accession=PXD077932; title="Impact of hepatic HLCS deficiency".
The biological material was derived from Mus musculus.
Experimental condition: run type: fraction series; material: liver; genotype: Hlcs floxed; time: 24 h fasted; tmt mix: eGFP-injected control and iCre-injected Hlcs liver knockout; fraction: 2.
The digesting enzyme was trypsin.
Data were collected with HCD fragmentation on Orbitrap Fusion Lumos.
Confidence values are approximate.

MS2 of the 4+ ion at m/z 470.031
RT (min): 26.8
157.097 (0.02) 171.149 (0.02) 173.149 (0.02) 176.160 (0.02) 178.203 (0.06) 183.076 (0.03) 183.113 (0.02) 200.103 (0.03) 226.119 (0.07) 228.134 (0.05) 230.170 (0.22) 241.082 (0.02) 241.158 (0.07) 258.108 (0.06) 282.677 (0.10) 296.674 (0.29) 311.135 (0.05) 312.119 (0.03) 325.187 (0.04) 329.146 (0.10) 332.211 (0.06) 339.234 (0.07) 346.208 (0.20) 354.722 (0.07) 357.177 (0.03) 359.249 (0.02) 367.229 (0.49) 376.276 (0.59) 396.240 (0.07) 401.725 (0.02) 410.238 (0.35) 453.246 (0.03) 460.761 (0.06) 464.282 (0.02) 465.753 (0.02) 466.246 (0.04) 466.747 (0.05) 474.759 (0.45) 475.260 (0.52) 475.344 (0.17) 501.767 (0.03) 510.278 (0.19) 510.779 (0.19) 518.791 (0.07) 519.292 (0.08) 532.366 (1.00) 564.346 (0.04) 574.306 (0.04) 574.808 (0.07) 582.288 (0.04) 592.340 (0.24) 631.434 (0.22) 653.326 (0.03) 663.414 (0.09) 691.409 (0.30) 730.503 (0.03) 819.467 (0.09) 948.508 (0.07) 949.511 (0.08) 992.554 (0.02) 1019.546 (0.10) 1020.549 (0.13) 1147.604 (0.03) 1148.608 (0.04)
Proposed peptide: (tmt)-HPQVQEAQVVGVK(tmt) (99%)
Elemental formula: C78[13C]8H143N21[15N]2O23; Calculated mass: 1876.0936 Da; Share of listed intensity explained: 85%; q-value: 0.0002; From protein: Medium-chain acyl-CoA ligase ACSF2, mitochondrial (Acsf2, Q8VCW8); Position in protein: 532-544
What each peak is:
* 157.097 = internal-VG
* 200.103 = internal-AQ
* 226.119 = internal-PQ
* 228.134 = internal-QV
* 230.170 = whole tag
* 258.108 = internal-QE
* 296.674 = b3++
* 311.135 = internal-QEA-H2O
* 325.187 = internal-PQV
* 329.146 = internal-QEA
* 339.234 = a1
* 346.208 = b4++
* 357.177 = internal-VQE
* 359.249 = y1-NH3
* 367.229 = b1
* 376.276 = y1
* 401.725 = b5-NH3++
* 410.238 = b5++
* 453.246 = internal-PQVQ
* 464.282 = b2
* 465.753 = b6-H2O++
* 466.246 = b6-NH3++
* 474.759 = b6++
* 475.260 = b6++ isotope
* 475.344 = y2
* 501.767 = b7-NH3++
* 510.278 = b7++
* 510.779 = b7++ isotope
* 532.366 = y3
* 564.346 = a3
* 574.306 = b8++
* 582.288 = internal-PQVQE
* 592.340 = b3
* 631.434 = y4
* 653.326 = internal-PQVQEA
* 663.414 = a4
* 691.409 = b4
* 730.503 = y5
* 819.467 = b5
* 948.508 = b6
* 949.511 = b6 isotope
* 1019.546 = b7
* 1147.604 = b8